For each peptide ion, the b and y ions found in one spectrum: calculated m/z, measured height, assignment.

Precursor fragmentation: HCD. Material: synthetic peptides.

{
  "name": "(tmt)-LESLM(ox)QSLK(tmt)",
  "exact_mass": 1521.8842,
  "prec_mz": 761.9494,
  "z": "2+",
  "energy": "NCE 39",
  "MZ": [343.254, 376.276, 472.297, 489.360, 559.329, 576.392, 672.413, 704.450, 851.486, 947.507, 1034.539, 1051.602, 1147.623],
  "h": [76, 100, 71, 38, 56, 40, 44, 25, 4, 5, 5, 4, 4],
  "label": ["b1", "y1", "b2", "y2", "b3", "y3", "b4", "y4", "y5", "b6", "b7", "y7", "b8"]
}

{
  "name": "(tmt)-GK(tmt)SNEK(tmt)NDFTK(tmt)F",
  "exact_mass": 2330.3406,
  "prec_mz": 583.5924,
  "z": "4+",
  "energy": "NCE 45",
  "MZ": [166.086, 287.192, 322.728, 423.266, 444.613, 482.628, 487.787, 520.970, 523.344, 569.993, 603.675, 624.392, 679.398, 723.438, 771.460, 780.951, 844.456, 845.525, 854.485, 886.487, 905.009, 974.567, 1000.530],
  "h": [5, 13, 5, 17, 4, 8, 26, 100, 44, 6, 6, 47, 4, 2, 48, 22, 3, 6, 4, 10, 5, 11, 22],
  "label": ["y1", "b1", "b2++", "b4++", "b6+++", "b7+++", "b5++", "b8+++", "y2", "b9+++", "b10+++", "y3", "y7++", "b7++", "y4", "b8++", "y10++", "b4", "b9++", "y5", "b10++", "b5", "y6"]
}

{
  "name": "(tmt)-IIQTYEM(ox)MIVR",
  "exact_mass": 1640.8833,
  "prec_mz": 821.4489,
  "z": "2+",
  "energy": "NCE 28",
  "MZ": [175.119, 274.187, 343.254, 456.338, 518.312, 584.397, 665.347, 685.445, 848.508, 977.551, 1058.501, 1124.586, 1186.559, 1299.644, 1467.779],
  "h": [61, 8, 100, 53, 7, 26, 15, 15, 9, 22, 10, 7, 20, 17, 8],
  "label": ["y1", "y2", "b1", "b2", "y4", "b3", "y5", "b4", "b5", "b6", "y8", "b7", "y9", "y10", "b10"]
}

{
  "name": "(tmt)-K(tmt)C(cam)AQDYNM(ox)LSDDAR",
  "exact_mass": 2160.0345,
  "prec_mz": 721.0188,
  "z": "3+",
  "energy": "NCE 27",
  "MZ": [246.156, 294.218, 361.183, 374.233, 409.752, 473.781, 476.210, 531.294, 563.242, 612.826, 669.847, 676.326, 743.365, 799.907, 843.423, 900.937, 937.404, 958.450, 1100.468],
  "h": [100, 2, 15, 3, 5, 8, 1, 48, 3, 8, 10, 10, 7, 4, 1, 7, 1, 33, 4],
  "label": ["y2", "b1++", "y3", "b2++", "b3++", "b4++", "y4", "b5++", "y5", "b6++", "b7++", "y6", "b8++", "b9++", "b10++", "b11++", "y8", "b12++", "y9"]
}

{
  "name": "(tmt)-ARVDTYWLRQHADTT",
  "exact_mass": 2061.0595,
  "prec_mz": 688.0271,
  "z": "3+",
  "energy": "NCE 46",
  "MZ": [120.066, 229.158, 278.692, 301.207, 336.206, 386.729, 457.308, 468.261, 544.236, 556.377, 561.301, 617.843, 671.404, 695.893, 772.451, 828.452, 935.515, 941.480, 1121.594, 1234.678],
  "h": [11, 38, 3, 14, 100, 9, 5, 11, 3, 2, 22, 10, 14, 10, 2, 3, 9, 3, 5, 3],
  "label": ["y1", "b2++", "b3++", "b1", "b4++", "b5++", "b2", "b6++", "y5", "b3", "b7++", "b8++", "b4", "b9++", "b5", "b11++", "b6", "y8", "b7", "b8"]
}